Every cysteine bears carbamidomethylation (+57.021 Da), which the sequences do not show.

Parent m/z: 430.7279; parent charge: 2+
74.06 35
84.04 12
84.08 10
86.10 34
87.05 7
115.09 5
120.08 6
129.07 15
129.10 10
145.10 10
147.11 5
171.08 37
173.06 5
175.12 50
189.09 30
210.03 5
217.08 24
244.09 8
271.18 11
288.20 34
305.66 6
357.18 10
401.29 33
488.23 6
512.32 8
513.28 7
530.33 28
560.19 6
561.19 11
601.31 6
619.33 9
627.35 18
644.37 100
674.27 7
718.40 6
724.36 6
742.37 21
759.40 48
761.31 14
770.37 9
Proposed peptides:
1) TDNELIR, probability 99%
Modified residues: none; Calculated mass: 859.4399 Da; Precursor mass error: +1.5 ppm; Intensity explained: 72%; Bond coverage: 6 of 6; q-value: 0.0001; Source protein: Transmembrane protein (TGME49_241240, S8GFM4); Protein positions: 238-244; Taxon: Toxoplasma gondii; Neutral mass: 859.441 Da
What each peak is: 175.12 y1+ | 288.20 y2+ | 401.29 y3+ | 530.33 y4+ | 644.37 y5+ | 759.40 y6+ | 217.08 b2+ | 271.18 y2-NH3+ | 512.32 y4-H2O+ | 627.35 y5-NH3+ | 742.37 y6-NH3+ | 74.06 a1+ | 189.09 a2+ | 244.09 int. NE | 357.18 int. NEL | 84.04 E-H2O immonium | 86.10 L/I immonium | 87.05 N immonium

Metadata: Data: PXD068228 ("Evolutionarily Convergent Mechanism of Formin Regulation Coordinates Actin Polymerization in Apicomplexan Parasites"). organism=Toxoplasma gondii ME49. Sample details: strain: ME49; extract: in-gel tryptic digest. Protein digestion was performed with trypsin. The mass spectrometer was Orbitrap Eclipse.